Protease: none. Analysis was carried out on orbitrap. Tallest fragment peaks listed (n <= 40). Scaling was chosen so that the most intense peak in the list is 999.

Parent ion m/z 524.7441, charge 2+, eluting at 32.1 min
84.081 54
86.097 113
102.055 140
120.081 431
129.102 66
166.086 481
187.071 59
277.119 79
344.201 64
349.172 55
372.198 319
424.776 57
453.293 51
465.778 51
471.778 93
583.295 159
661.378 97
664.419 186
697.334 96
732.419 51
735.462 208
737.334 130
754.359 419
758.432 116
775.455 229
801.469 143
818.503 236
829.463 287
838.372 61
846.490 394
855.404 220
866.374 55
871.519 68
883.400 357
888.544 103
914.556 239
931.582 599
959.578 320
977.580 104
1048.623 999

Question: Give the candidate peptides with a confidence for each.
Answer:
1. RTNPNNGEF, probability 99%

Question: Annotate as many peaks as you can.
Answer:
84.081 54 ?
86.097 113 ?
102.055 140 imm. E
120.081 431 imm. F
129.102 66 ?
166.086 481 y1
187.071 59 ?
277.119 79 y2-H2O
344.201 64 a3
349.172 55 b6++
372.198 319 b3
424.776 57 ?
453.293 51 ?
465.778 51 ?
471.778 93 ?
583.295 159 b5
661.378 97 ?
664.419 186 ?
697.334 96 b6
732.419 51 ?
735.462 208 ?
737.334 130 b7-NH3
754.359 419 b7
758.432 116 ?
775.455 229 ?
801.469 143 ?
818.503 236 ?
829.463 287 ?
838.372 61 ?
846.490 394 ?
855.404 220 a8
866.374 55 b8-NH3
871.519 68 ?
883.400 357 b8
888.544 103 ?
914.556 239 ?
931.582 599 ?
959.578 320 ?
977.580 104 ?
1048.623 999 ?
Another precursor seems to contribute: APRKPPQALA, charge 2, m/z 524.82; its peaks: b4 at 453.293 | b7 at 775.455 | b8 at 846.490 | b9 at 959.578